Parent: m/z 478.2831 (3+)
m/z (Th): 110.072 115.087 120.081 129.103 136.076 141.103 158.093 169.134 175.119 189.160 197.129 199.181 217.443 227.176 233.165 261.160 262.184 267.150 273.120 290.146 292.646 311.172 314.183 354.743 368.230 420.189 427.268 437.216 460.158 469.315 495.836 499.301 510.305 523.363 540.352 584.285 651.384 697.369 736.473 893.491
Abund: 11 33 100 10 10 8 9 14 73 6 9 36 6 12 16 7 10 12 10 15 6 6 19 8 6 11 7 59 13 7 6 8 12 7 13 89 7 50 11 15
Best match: ILK[+114.0429]APVLFFDR, probability 99%
Monoisotopic mass: 1431.8238 Da; Precursor mass error: +2.5 ppm; Backbone bonds with an ion: 8 of 10; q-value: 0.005; Species: Homo sapiens
Fragment annotation:
175.119 → y1
290.146 → y2
437.216 → y3
584.285 → y4
292.646 → y4 2+
697.369 → y5
893.491 → y7
227.176 → b2
469.315 → b3
540.352 → b4
736.473 → b6
158.093 → y1-NH3
273.120 → y2-NH3
420.189 → y3-NH3
199.181 → a2
169.134 → int PV-CO
197.129 → int PV
233.165 → int LF-CO
261.160 → int LF
314.183 → int K[+114.0429]A
427.268 → int LK[+114.0429]A
510.305 → int K[+114.0429]APV
120.081 → imm. F

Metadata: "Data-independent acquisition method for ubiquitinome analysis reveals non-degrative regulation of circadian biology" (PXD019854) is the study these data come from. The biological source of the sample is Homo sapiens. Recorded for this sample: strain: U2OS; material: cells; treatment: MG132 (proteasome inhibitor); dose: 10 µM; time: 4 h; medium: DMEM with 10% fetal bovine serum; extract: diGly (K-ε-GG) antibody enrichment; fraction: pool P1. The protease used was trypsin. Mass spectrometer Q Exactive, fragmentation HCD.